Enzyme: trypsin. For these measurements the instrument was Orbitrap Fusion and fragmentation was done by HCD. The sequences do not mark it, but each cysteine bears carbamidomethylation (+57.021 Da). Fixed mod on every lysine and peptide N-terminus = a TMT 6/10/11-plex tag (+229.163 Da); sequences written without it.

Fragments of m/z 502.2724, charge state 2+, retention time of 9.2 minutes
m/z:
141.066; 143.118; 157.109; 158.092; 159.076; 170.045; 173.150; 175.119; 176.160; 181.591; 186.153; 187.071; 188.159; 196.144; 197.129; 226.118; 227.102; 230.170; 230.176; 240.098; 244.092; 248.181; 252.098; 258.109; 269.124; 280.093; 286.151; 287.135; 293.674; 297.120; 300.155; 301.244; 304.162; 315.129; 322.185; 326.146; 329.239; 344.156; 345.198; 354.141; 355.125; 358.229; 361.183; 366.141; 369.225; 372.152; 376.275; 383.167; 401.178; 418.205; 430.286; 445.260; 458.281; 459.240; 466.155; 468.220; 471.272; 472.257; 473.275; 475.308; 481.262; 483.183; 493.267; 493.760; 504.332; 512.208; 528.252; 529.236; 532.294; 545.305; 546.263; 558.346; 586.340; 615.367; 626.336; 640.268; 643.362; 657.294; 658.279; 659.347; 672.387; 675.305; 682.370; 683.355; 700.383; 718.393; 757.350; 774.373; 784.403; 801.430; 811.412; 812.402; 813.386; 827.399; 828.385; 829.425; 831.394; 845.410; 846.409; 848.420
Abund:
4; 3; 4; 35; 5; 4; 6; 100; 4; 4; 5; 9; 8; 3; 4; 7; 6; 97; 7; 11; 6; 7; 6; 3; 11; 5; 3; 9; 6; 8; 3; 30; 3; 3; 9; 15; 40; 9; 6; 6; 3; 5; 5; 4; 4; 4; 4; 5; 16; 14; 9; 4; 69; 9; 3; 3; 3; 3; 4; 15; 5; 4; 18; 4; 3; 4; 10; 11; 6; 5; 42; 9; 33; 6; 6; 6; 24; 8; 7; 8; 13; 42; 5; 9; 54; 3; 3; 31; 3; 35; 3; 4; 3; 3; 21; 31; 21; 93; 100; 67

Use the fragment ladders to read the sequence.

Precursor: m/z 502.2724; charge: 2+; neutral mass: 1002.530 Da.

Reading the y ions from the C-terminus, with water plus a proton (19.018) as the start:
y1 175.119: +156.101 = R
y2 304.162: +129.043 = E
y3 361.183: +57.021 = G
y4 418.205: +57.022 = G
y5 546.263: +128.058 = Q
y6 675.305: +129.042 = E
Subtract the last y ion from the whole peptide (MH+): 328.23 = V with the terminal +229.16

The b series goes from the N-terminus, and its starting value is a proton (1.007):
b1 329.239: +328.232 = V with the terminal +229.16
b2 458.281: +129.042 = E
b3 586.340: +128.059 = Q
b4 643.362: +57.022 = G
b5 700.383: +57.021 = G
b6 829.425: +129.042 = E
Subtract the last b ion from the whole peptide (MH+, less water): 156.10 = R

Match = VEQGGER, mass (calc.) = 1002.530 Da.

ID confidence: 99%
Annotated peaks: [(175.12, "y1"), (230.17, "intact tag"), (458.28, "b2"), (700.38, "b5"), (546.26, "y5"), (675.31, "y6"), (329.24, "b1"), (158.09, "y1-17"), (801.43, "a6"), (586.34, "b3"), (829.43, "b6"), (301.24, "a1"), (643.36, "b4"), (493.27, "p-18(2+)"), (401.18, "y4-17"), (418.21, "y4"), (672.39, "a5"), (240.10, "internal-EQ-18"), (529.24, "y5-17"), (528.25, "y5-18"), (430.29, "a2"), (558.35, "a3"), (683.36, "b5-17"), (344.16, "y3-17"), (187.07, "internal-GE"), (287.14, "y2-17"), (657.29, "y6-18"), (297.12, "internal-EQG-18"), (658.28, "y6-17"), (626.34, "b4-17"), (244.09, "internal-GGE"), (615.37, "a4"), (361.18, "y3"), (682.37, "b5-18"), (159.08, "internal-GE-28"), (157.11, "y1-18"), (493.76, "p-17(2+)"), (372.15, "internal-EQGG"), (812.40, "b6-17"), (286.15, "y2-18"), (315.13, "internal-EQG"), (258.11, "internal-EQ"), (811.41, "b6-18"), (304.16, "y2")]